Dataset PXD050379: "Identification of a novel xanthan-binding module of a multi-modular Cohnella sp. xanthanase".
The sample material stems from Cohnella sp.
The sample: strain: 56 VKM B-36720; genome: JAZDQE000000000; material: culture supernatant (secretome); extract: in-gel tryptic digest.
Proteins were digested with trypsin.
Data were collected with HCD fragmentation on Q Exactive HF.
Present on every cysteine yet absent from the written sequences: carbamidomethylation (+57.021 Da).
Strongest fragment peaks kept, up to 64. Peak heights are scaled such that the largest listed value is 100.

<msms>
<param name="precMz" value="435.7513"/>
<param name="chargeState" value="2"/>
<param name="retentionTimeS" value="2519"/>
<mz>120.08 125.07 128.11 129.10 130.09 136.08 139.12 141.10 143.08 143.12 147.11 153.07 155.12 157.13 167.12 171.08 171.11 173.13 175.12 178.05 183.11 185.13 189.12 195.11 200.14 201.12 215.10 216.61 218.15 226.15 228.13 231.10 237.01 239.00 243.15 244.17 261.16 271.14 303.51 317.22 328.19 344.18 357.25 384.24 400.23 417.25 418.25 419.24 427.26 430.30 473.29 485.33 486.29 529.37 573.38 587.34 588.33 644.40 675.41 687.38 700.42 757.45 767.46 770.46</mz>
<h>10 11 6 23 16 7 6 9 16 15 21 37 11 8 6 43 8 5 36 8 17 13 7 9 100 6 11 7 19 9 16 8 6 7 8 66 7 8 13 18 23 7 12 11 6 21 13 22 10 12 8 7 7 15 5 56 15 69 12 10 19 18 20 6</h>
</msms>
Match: [Acetyl]-AGITELPK (prob. 85%)
Modifications: acetylation on the N-terminus
Molecular formula: C39H67N9O13
Calculated mass: 869.4858 Da
Mass error: +2.5 ppm
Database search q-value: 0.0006
Protein match: Extracellular solute-binding protein (KB449_26640, A0ABT6TP79)
Location: 179-186
Measured neutral mass: 869.488 Da
Stretches of unproven order: none
Assignments: 147.11 = y1, 244.17 = y2, 357.25 = y3, 486.29 = y4, 587.34 = y5, 700.42 = y6, 757.45 = y7, 171.08 = b2, 129.10 = y1-H2O, 130.09 = y1-NH3, 226.15 = y2-H2O, 153.07 = b2-H2O, 143.08 = a2, 344.18 = ITE internal